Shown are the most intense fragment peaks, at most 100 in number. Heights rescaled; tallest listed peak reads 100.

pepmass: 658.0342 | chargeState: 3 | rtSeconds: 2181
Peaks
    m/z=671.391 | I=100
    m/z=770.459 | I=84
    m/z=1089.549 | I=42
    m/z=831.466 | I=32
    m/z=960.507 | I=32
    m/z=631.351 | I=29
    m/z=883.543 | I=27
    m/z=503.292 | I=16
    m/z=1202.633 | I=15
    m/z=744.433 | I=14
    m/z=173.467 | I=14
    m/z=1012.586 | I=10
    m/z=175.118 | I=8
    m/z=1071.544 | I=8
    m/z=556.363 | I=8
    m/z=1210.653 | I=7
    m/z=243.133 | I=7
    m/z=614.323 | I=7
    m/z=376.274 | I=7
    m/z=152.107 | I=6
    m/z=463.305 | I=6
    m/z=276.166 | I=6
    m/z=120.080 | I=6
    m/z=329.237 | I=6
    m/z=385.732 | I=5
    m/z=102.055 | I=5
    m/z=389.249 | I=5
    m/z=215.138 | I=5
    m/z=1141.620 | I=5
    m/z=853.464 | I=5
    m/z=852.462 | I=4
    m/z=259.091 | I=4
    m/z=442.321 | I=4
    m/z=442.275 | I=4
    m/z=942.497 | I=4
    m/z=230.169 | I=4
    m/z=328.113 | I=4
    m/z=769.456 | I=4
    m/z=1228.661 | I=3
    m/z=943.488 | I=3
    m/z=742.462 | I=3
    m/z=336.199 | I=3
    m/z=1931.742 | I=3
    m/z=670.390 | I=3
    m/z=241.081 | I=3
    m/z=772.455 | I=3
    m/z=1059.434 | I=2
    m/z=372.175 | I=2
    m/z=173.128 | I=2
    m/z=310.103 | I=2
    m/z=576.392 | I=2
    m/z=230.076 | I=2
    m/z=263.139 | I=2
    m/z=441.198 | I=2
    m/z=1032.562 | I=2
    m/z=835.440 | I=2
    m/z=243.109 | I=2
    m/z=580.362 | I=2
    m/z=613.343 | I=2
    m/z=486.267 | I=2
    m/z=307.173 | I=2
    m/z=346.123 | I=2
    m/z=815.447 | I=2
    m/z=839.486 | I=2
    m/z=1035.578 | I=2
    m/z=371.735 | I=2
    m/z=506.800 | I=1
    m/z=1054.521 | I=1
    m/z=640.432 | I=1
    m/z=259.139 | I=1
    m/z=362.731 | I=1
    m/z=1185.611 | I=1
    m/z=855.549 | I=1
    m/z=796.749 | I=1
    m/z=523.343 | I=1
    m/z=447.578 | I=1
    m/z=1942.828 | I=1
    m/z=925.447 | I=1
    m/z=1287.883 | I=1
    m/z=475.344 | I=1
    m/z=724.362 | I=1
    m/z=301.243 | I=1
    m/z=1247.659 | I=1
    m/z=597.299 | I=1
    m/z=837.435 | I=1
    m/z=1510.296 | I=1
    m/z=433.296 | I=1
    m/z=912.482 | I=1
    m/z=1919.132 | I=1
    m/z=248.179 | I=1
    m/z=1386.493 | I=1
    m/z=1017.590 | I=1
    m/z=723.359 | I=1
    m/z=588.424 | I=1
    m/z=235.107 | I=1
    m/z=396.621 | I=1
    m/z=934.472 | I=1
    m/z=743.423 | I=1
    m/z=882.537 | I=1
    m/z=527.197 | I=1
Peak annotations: 175.118 is y(1) +R, 276.166 is y(2) +T, 389.249 is y(3) +L, 503.292 is y(4) +N, 631.351 is y(5) +Q, 744.433 is y(6) +I, 831.466 is y(7) +S, 960.507 is y(8) +E, 1089.549 is y(9) +E, 1202.633 is y(10) +I, 329.237 is b(1) +(tmt)-V, 442.321 is b(2) +L, 556.363 is b(3) +N, 671.391 is b(4) +D, 770.459 is b(5) +V, 883.543 is b(6) +I, 1012.586 is b(7) +E, 1141.620 is b(8) +E, 1228.661 is b(9) +S, 259.139 is y(2)-NH3, 486.267 is y(4)-NH3, 613.343 is y(5)-H2O, 614.323 is y(5)-NH3, 307.173 is y(5)-H2O^2, 942.497 is y(8)-H2O, 943.488 is y(8)-NH3, 1071.544 is y(9)-H2O, 1185.611 is y(10)-NH3, 1210.653 is b(9)-H2O, 301.243 is a(1), 742.462 is a(5), 855.549 is a(6), 215.138 is internal-LT, 230.076 is internal-ND, 241.081 is internal-EE-H2O, 243.109 is internal-QN, 243.133 is internal-IE, 259.091 is internal-EE, 328.113 is internal-EES-H2O, 346.123 is internal-EES, 372.175 is internal-IEE, 102.055 is imm(E), 230.169 is tag ion
Proposed peptide: (tmt)-VLNDVIEESIQNLTR (0.99)
Formula: C82[13C]4H147N22[15N]O29; Error: -1.6 ppm; Bond coverage: 14 of 14; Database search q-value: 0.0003; Precursor neutral mass: 1971.081 Da; Order not fixed by the main ion series: none

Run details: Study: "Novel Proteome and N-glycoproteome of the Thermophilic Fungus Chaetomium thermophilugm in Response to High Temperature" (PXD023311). This sample is of Thermochaetoides thermophila origin. Sample details: strain: CGMCC 3.17990; material: mycelium; medium: CCM medium; time: 3 days growth; temperature: 30, 50 and 55 °C mixed in one TMT set; fraction: 6. The digesting enzyme was trypsin. Acquired on Q Exactive Plus with HCD.